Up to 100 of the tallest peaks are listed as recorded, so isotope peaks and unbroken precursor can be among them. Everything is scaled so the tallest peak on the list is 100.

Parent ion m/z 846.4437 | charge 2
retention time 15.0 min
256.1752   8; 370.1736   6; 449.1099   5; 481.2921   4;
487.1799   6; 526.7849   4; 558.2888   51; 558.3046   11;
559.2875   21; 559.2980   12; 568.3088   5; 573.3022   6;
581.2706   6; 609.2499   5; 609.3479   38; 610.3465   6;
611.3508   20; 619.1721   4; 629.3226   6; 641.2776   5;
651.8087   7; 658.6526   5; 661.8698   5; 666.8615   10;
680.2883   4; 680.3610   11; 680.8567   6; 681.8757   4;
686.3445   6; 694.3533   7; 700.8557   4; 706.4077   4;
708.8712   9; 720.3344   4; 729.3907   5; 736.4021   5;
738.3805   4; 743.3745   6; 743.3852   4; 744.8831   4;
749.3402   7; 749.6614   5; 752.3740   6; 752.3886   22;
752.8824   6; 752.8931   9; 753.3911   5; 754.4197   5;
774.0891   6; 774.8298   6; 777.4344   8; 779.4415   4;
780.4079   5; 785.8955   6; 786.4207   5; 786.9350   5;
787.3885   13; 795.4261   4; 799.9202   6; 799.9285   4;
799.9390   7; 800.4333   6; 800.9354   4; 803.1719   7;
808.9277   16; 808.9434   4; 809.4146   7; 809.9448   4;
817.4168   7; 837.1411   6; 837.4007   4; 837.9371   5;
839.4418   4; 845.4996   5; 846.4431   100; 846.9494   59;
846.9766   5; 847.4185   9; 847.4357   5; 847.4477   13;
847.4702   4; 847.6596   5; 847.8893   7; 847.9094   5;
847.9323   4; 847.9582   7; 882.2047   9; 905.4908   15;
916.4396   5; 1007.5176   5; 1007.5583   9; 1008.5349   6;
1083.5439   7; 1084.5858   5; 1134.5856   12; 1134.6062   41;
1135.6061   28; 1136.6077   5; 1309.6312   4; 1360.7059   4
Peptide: RVAGPQPAQTGAPQGSLG
How sure: near certain, 99%
Modifications: none
Calculated mass: 1690.8751 Da
Explained intensity: 55%
Precursor neutral mass: 1690.873 Da
Order not shown by the fragments: R1-V2, A3-P5, P13-Q14
Fragment assignments: 558.2888 y_6; 629.3226 y_7; 686.3445 y_8; 787.3885 y_9; 1083.5439 y_12; 256.1752 b_2; 481.2921 b_5; 609.3479 b_6; 706.4077 b_7; 777.4344 b_8; 905.4908 b_9; 1134.6062 b_12; 680.3610 b_14²⁺; 708.8712 b_15²⁺; 752.3886 b_16²⁺; 808.9277 b_17²⁺; 743.3852 b_16-H2O²⁺; 799.9202 b_17-H2O²⁺; 837.9371 prec-NH3²⁺; 846.4431 prec²⁺; 370.1736 internal-PQGS; 559.2875 y_6 iso1; 610.3465 b_6 iso1; 680.8567 b_14²⁺ iso1; 752.8931 b_16²⁺ iso1; 753.3911 b_16²⁺ iso2; 846.9494 prec²⁺ iso1; 1135.6061 b_12 iso1; 1136.6077 b_12 iso2

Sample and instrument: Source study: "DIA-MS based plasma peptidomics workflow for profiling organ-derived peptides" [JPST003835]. Material from Mus musculus was analysed. Digestion protocol: none (no protease). Spectra from timsTOF HT.